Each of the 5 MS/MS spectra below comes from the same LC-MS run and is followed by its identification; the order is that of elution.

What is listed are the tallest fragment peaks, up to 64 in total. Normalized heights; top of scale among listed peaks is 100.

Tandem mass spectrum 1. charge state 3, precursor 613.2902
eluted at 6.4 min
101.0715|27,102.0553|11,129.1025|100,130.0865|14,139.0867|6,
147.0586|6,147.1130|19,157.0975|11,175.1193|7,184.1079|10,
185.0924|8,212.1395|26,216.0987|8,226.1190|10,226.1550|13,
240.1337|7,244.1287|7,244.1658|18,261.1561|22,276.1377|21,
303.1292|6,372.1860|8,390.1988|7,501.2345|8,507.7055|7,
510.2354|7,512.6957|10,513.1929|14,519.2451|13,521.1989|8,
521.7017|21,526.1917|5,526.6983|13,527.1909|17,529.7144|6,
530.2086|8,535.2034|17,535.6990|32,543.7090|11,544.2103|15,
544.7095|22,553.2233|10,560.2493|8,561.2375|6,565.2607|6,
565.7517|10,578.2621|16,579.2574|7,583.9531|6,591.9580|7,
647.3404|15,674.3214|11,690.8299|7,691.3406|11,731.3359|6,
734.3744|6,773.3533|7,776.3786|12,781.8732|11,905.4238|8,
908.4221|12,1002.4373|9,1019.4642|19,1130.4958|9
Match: M[Oxidation]KTNSLQNEEKEENK
Chance of being right: 99%
Modified residues: oxidation on M1
Molecular formula: C73H124N22O31S
Mass error: -1.9 ppm
Taxon: Homo sapiens
Measured neutral mass: 1836.849 Da
Order not shown by the fragments: M1-K2
Annotated peaks:
| m/z | ion |
|---|---|
| 129.1025 | y1-H2O |
| 101.0715 | Imm-Q |
| 212.1395 | b2-CH4SO |
| 261.1561 | y2 |
| 276.1377 | b2 |
| 1019.4642 | y8 |
| 147.1130 | y1 |
| 578.2621 | b5 |
| 647.3404 | y5 |
| 130.0865 | y1-NH3 |
| 519.2451 | y4 |
| 776.3786 | y6 |
| 674.3214 | y11++ |
| 102.0553 | Imm-E |
| 691.3406 | b6 |
| 781.8732 | y13++ |
| 565.7517 | y9-NH3++ |
| 1130.4958 | y9-NH3 |
| 1002.4373 | y8-NH3 |
| 501.2345 | y4-H2O |
| 905.4238 | y7 |
| 560.2493 | b5-H2O |
| 372.1860 | y3-H2O |
| 510.2354 | y8++ |
| 773.3533 | y13-NH3++ |
| 390.1988 | y3 |
| 244.1287 | y2-NH3 |
| 591.9580 | prec-CH4SO+++ |
| 731.3359 | y12++ |
| 561.2375 | b5-NH3 |
| 303.1292 | int(TNS) |
| 565.2607 | y9-H2O++ |

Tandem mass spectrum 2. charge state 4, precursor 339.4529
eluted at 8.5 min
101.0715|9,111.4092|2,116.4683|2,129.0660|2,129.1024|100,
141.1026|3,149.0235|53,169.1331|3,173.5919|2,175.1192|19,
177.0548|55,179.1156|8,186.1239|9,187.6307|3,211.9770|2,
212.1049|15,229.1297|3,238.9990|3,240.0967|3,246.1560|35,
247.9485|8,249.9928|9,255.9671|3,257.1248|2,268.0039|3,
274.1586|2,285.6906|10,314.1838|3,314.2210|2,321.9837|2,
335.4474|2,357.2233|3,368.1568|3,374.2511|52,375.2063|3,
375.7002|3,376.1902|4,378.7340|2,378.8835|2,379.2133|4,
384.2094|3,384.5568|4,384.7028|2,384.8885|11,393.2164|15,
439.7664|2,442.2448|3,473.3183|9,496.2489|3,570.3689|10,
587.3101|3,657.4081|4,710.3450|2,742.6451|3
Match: GKQQQKSPVKAR
Chance of being right: 99%
Modified residues: none
Molecular formula: C57H103N21O17
Mass error: -1.2 ppm
Taxon: Homo sapiens
Measured neutral mass: 1353.782 Da
Order not shown by the fragments: G1-K2, Q5-K6
Annotated peaks:
| m/z | ion |
|---|---|
| 374.2511 | y3 |
| 246.1560 | y2 |
| 175.1192 | y1 |
| 393.2164 | b7++ |
| 570.3689 | y5 |
| 285.6906 | y5++ |
| 186.1239 | b2 |
| 101.0715 | Imm-Q |
| 473.3183 | y4 |
| 179.1156 | y3-NH3++ |
| 657.4081 | y6 |
| 229.1297 | y2-NH3 |
| 314.1838 | b3 |
| 442.2448 | b4 |
| 357.2233 | y3-NH3 |
| 187.6307 | y3++ |
| 384.2094 | b7-H2O++ |
| 384.7028 | b7-NH3++ |

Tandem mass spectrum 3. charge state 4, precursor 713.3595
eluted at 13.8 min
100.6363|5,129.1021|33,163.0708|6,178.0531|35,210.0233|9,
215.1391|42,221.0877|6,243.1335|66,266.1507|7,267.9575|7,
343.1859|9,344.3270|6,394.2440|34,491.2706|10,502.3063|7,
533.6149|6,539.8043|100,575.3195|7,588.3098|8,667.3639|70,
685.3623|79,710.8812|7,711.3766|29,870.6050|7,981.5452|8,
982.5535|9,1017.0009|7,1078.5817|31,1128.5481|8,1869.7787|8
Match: LEMTAAKNTNNNQSPSAPPAKPPSTQR
Chance of being right: 90%
Modified residues: none
Molecular formula: C118H196N38O42S
Mass error: -0.0 ppm
Taxon: Homo sapiens
Measured neutral mass: 2849.409 Da
Order not shown by the fragments: L1-E2, M3-Q13, P15-S16, P19-K21, P23-R27
Annotated peaks:
| m/z | ion |
|---|---|
| 539.8043 | y10++ |
| 685.3623 | y6 |
| 667.3639 | y13++ |
| 243.1335 | b2 |
| 215.1391 | a2 |
| 394.2440 | int(PPAK) |
| 491.2706 | y9++ |
| 343.1859 | y6++ |
| 982.5535 | y9 13C |
| 588.3098 | y5 |
| 981.5452 | y9 |
| 575.3195 | y11++ |
| 710.8812 | y14++ |
| 266.1507 | int(APP) |

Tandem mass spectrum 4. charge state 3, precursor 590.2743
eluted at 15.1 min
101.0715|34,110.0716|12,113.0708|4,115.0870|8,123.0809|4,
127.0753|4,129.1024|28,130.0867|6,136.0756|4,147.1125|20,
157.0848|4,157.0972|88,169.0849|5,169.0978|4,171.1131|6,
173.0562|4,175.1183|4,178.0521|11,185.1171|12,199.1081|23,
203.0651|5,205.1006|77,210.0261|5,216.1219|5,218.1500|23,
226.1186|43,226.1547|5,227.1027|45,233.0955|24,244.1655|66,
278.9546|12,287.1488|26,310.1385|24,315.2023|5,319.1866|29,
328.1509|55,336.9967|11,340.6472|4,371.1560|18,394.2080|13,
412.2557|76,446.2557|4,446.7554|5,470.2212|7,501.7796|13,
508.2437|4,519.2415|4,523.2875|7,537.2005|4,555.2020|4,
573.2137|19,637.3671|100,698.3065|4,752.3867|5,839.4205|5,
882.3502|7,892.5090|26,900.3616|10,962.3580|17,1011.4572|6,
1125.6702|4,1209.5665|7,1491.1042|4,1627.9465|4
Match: TMPETPTGDSDPQPAPK
Chance of being right: 99%
Modified residues: none
Molecular formula: C74H117N19O29S
Mass error: +1.4 ppm
Taxon: Homo sapiens
Measured neutral mass: 1767.801 Da
Order not shown by the fragments: T1-M2, P3-T5, P6-D9, P12-Q13
Annotated peaks:
| m/z | ion |
|---|---|
| 637.3671 | y6 |
| 205.1006 | a2 |
| 412.2557 | y4 |
| 244.1655 | y2 |
| 328.1509 | int(PET) |
| 101.0715 | Imm-Q |
| 319.1866 | y6++ |
| 129.1024 | y1-H2O |
| 233.0955 | b2 |
| 310.1385 | int(PET-H2O) |
| 147.1125 | y1 |
| 573.2137 | int(PTGDSD) |
| 371.1560 | int(PTGD) |
| 394.2080 | int(PQPA) |
| 523.2875 | y5-NH3 |
| 1209.5665 | y12 |
| 130.0867 | y1-NH3 |
| 752.3867 | y7 |
| 839.4205 | y8 |
| 315.2023 | y3 |
| 226.1547 | y2-H2O |

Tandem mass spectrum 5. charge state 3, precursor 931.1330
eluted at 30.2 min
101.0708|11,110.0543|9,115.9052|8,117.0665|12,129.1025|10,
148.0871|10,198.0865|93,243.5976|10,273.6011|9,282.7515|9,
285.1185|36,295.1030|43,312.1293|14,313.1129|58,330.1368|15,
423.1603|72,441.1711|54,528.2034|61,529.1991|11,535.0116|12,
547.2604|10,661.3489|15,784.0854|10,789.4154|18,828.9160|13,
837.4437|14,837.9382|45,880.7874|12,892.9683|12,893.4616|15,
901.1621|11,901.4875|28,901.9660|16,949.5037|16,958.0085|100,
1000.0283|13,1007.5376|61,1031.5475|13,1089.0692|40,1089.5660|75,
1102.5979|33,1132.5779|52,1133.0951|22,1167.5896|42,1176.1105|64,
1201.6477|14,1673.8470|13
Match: [Gln->pyro-Glu]-QGGSQSSYVLQTEELVANKQQRETK
Chance of being right: 99%
Modified residues: cyclisation to pyroglutamate on the N-terminus
Molecular formula: C117H191N35O44
Mass error: -0.4 ppm
Taxon: Homo sapiens
Measured neutral mass: 2790.377 Da
Order not shown by the fragments: Q1-S4, T12-L15, N18-K19, Q21-K25
Annotated peaks:
| m/z | ion |
|---|---|
| 958.0085 | y16++ |
| 198.0865 | a3 |
| 1089.5660 | y18++ 13C |
| 423.1603 | b5-H2O |
| 1176.1105 | y20++ |
| 1007.5376 | y17++ |
| 528.2034 | b6 |
| 313.1129 | b4 |
| 441.1711 | b5 |
| 1132.5779 | y19++ |
| 295.1030 | b4-H2O |
| 1167.5896 | y20-NH3++ |
| 1089.0692 | y18++ |
| 285.1185 | a4 |
| 1102.5979 | y9 |
| 901.4875 | y15++ |
| 789.4154 | y6 |
| 949.5037 | y16-NH3++ |
| 330.1368 | int(GGSQ) |
| 661.3489 | y5 |
| 837.4437 | y14++ |
| 1201.6477 | y10 |
| 1031.5475 | y8 |
| 828.9160 | y14-NH3++ |
| 1673.8470 | y14 |
| 892.9683 | y15-NH3++ |
| 101.0708 | Imm-Q |
| 129.1025 | y1-H2O |

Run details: Sample species: Homo sapiens. Sample conditions: material: ejaculated spermatozoa. Digestion enzyme: trypsin. The peptide ions were fragmented by HCD.